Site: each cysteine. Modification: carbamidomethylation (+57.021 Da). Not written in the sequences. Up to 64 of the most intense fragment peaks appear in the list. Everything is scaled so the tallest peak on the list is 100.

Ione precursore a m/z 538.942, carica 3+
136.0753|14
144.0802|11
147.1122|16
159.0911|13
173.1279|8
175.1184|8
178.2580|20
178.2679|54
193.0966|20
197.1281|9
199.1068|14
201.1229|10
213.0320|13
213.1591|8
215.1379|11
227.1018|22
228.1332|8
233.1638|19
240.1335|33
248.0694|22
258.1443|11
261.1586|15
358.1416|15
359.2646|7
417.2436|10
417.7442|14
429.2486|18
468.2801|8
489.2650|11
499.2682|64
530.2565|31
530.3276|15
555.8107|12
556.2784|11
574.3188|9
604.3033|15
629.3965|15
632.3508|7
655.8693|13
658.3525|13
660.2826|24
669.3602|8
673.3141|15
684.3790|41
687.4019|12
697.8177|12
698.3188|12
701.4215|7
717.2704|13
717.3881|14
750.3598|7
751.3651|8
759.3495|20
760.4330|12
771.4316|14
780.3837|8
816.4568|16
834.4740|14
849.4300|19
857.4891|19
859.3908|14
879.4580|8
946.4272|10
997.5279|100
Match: SCGSLLPELKPEER
Certainty: almost certain, 99%
Also possible: none found
Chemical formula: C68H115N19O24S
Monoisotopic mass: 1613.8083 Da
Bonds covered: 8 of 13
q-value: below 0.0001
Protein match: Leucine-rich PPR motif-containing protein, mitochondrial (LRPPRC, A0A096N260)
Protein positions: 193-206
Precursor neutral mass: 1613.804 Da
Order not shown by the fragments: S1-C2, S4-L5, P7-E8, P11-E13
Ion assignments:
136.0753|14 = ?
144.0802|11 = ?
147.1122|16 = ?
159.0911|13 = ?
173.1279|8 = ?
175.1184|8 = y1
178.2580|20 = ?
178.2679|54 = ?
193.0966|20 = ?
197.1281|9 = ?
199.1068|14 = ?
201.1229|10 = ?
213.0320|13 = ?
213.1591|8 = ?
215.1379|11 = ?
227.1018|22 = ?
228.1332|8 = ?
233.1638|19 = ?
240.1335|33 = int(GSL-H2O)
248.0694|22 = b2
258.1443|11 = int(GSL)
261.1586|15 = ?
358.1416|15 = ?
359.2646|7 = ?
417.2436|10 = ?
417.7442|14 = ?
429.2486|18 = ?
468.2801|8 = int(PELK)
489.2650|11 = ?
499.2682|64 = y8++
530.2565|31 = y4
530.3276|15 = ?
555.8107|12 = y9++
556.2784|11 = ?
574.3188|9 = ?
604.3033|15 = ?
629.3965|15 = ?
632.3508|7 = ?
655.8693|13 = y11++
658.3525|13 = y5
660.2826|24 = ?
669.3602|8 = ?
673.3141|15 = ?
684.3790|41 = y12++
687.4019|12 = ?
697.8177|12 = ?
698.3188|12 = ?
701.4215|7 = ?
717.2704|13 = ?
717.3881|14 = ?
750.3598|7 = ?
751.3651|8 = ?
759.3495|20 = ?
760.4330|12 = ?
771.4316|14 = y6
780.3837|8 = ?
816.4568|16 = ?
834.4740|14 = ?
849.4300|19 = ?
857.4891|19 = ?
859.3908|14 = ?
879.4580|8 = ?
946.4272|10 = ?
997.5279|100 = y8

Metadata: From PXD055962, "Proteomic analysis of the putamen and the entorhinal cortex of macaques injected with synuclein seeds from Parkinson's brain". Conditions of this sample: organism: Papio (baboon). The protein sample was treated with trypsin for digestion. Acquisition details: instrument Orbitrap Fusion Lumos, fragmentation HCD.